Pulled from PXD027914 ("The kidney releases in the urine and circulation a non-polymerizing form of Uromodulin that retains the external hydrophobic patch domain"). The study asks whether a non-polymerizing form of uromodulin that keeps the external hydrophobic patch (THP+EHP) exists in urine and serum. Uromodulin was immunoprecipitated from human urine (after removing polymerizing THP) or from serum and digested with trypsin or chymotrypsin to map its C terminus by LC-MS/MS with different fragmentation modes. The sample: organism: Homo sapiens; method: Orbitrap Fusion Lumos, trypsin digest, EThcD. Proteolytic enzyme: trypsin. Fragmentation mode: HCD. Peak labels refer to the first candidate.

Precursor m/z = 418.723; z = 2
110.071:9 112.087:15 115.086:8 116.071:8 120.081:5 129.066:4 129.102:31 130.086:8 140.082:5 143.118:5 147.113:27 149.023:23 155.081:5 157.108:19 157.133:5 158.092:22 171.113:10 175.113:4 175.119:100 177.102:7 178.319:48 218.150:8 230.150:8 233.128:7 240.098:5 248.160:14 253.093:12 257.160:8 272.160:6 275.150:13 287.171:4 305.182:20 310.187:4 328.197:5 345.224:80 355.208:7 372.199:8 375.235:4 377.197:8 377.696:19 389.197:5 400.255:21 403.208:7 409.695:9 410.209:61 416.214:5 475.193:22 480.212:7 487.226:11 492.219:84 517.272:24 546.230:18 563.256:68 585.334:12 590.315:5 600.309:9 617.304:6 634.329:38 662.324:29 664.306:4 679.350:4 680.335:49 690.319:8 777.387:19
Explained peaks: 175.119 (y1) | 345.224 (y3) | 517.272 (y5) | 680.335 (y6) | 377.197 (b3) | 492.219 (b4) | 563.256 (b5) | 662.324 (b6) | 157.108 (y1-18) | 158.092 (y1-17) | 257.160 (y2-17) | 328.197 (y3-17) | 475.193 (b4-17) | 546.230 (b5-17) | 634.329 (a6) | 410.209 (p-17(2+)) | 143.118 (int(AV-28)) | 171.113 (int(AV)) | 112.087 (immonium R-17)
Rank 1: RYGDAVR - secure, 99%
Modifications: none; Chemical formula: C35H57N13O11; Monoisotopic mass: 835.4300 Da; Share of listed intensity explained: 59%; Cleavages seen: 6 of 6; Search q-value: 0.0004; Order not shown by the fragments: none